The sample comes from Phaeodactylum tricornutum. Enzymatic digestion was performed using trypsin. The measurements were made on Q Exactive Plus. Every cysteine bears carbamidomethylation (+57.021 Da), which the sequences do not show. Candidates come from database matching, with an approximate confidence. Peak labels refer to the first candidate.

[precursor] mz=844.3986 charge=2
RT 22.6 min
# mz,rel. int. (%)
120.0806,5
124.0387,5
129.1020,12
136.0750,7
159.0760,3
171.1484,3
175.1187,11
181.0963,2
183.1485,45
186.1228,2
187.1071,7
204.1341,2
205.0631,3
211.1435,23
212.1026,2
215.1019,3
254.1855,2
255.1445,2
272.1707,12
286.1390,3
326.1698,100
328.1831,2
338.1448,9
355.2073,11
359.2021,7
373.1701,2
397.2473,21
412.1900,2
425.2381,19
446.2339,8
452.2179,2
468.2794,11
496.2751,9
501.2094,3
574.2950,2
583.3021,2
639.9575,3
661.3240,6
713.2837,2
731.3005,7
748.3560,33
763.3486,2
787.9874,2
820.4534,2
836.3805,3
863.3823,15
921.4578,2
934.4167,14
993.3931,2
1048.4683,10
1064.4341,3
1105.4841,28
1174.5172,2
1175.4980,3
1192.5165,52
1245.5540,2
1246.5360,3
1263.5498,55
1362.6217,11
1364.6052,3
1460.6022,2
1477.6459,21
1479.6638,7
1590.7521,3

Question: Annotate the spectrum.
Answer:
- 175.12: y_1 +R
- 272.17: y_2 +P
- 359.20: y_3 +S
- 446.23: y_4 +S
- 574.30: y_5 +Q
- 661.32: y_6 +S
- 748.36: y_7 +S
- 863.38: y_8 +D
- 934.42: y_9 +A
- 1048.47: y_10 +N
- 1105.48: y_11 +G
- 1192.52: y_12 +S
- 1263.55: y_13 +A
- 1362.62: y_14 +V
- 1477.65: y_15 +D
- 211.14: b_2 +PL
- 326.17: b_3 +D
- 425.24: b_4 +V
- 496.28: b_5 +A
- 583.30: b_6 +S
- 255.14: y_2-NH3
- 1175.50: y_12-NH3
- 1246.54: y_13-NH3
- 183.15: a_2
- 468.28: a_5
- 159.08: internal-AS
- 187.11: internal-DV-CO
- 215.10: internal-DV
- 286.14: internal-DVA
- 328.18: internal-LDV
- 373.17: internal-DVAS

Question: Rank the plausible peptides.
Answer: PLDVASGNADSSQSSPR (high, 99%)

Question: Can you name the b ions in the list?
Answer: b2, b3, b4, b5 and b6.